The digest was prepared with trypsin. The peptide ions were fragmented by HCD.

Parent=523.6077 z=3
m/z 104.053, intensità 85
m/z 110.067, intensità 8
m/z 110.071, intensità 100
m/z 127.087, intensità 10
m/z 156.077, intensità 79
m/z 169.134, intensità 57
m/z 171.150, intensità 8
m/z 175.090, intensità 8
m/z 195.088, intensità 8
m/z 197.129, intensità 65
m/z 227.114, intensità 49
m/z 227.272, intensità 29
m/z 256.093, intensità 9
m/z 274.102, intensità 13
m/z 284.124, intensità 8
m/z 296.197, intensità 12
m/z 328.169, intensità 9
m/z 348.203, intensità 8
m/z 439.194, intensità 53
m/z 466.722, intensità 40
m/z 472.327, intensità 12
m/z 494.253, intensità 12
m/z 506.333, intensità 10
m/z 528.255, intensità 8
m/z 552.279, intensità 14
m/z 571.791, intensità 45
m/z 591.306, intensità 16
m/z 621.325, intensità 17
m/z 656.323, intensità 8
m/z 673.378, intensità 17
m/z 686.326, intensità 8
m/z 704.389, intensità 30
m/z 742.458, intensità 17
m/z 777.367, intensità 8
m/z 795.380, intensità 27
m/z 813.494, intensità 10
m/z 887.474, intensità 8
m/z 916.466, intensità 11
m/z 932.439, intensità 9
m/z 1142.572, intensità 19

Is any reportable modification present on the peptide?
The answer is no.

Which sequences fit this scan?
{"MPVVPLHGWLPDAH": "confident"}

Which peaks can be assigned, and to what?
156.077 y1; 227.114 y2; 439.194 y4; 552.279 y5; 795.380 y7; 932.439 y8; 466.722 y8^2; 1142.572 y10; 571.791 y10^2; 621.325 y11^2; 328.169 b3; 777.367 y7-18; 169.134 int. PV-28; 195.088 int. HG; 197.129 int. PV; 284.124 int. PDA; 296.197 int. PVV; 348.203 int. PLH; 494.253 int. LHGW; 506.333 int. PVVPL; 591.306 int. PLHGW; 704.389 int. PLHGWL; 104.053 immonium M; 110.071 immonium H

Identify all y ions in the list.
y1, y2, y4, y5, y7, y8, y10 and y11.

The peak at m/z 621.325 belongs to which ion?
m/z 621.325 is labelled y11^2, which refers to the last 11 residues (VPLHGWLPDAH), charge 2+.

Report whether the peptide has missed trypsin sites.
None were missed.

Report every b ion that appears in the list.
b3.